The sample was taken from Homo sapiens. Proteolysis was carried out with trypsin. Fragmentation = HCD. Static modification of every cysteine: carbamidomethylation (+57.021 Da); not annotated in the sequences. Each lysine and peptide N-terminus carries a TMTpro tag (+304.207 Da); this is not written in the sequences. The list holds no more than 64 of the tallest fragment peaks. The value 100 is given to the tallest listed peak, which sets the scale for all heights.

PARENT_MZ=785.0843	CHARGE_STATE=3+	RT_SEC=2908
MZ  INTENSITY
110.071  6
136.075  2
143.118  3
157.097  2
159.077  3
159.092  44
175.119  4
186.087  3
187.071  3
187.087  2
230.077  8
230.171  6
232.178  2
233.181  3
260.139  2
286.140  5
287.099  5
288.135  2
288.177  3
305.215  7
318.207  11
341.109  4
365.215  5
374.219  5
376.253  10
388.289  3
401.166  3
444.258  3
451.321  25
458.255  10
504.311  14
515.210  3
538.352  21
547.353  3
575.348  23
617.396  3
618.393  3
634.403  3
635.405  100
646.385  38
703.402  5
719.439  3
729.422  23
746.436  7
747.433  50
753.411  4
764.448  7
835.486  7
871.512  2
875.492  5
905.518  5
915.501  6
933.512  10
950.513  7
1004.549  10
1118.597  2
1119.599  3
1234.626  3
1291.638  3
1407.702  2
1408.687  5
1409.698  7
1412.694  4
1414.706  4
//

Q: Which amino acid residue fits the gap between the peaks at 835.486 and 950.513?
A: The residue mass of aspartate (D) is 115.027, which matches the gap of 115.027.

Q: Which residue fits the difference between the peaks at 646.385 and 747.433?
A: Gap 101.048: threonine (T), residue mass 101.048.

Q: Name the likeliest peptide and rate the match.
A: AQAATWANDGLDAEPSK
Posterior probability: 99%

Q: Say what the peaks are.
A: 159.077 -> internal-DA-CO | 159.092 -> imm(W) | 186.087 -> internal-AN | 187.071 -> internal-DA | 230.077 -> internal-ND | 260.139 -> internal-TW-CO | 286.140 -> internal-DGL | 287.099 -> internal-NDG | 288.135 -> internal-TW | 305.215 -> whole tag | 318.207 -> y3^2+ | 376.253 -> b1 | 401.166 -> internal-DGLD | 451.321 -> y1 | 504.311 -> b2 | 538.352 -> y2 | 547.353 -> a3 | 575.348 -> b3 | 617.396 -> y3-H2O | 618.393 -> a4 | 635.405 -> y3 | 646.385 -> b4 | 719.439 -> a5 | 729.422 -> b5-H2O | 746.436 -> y4-H2O | 747.433 -> b5 | 764.448 -> y4 | 835.486 -> y5 | 905.518 -> a6 | 915.501 -> b6-H2O | 933.512 -> b6 | 950.513 -> y6 | 1004.549 -> b7 | 1118.597 -> b8 | 1119.599 -> b8 13C

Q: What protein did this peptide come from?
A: Probable RNA-binding protein 19 (RBM19, Q9Y4C8), residues 144 to 160.

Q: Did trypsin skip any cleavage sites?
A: No, none.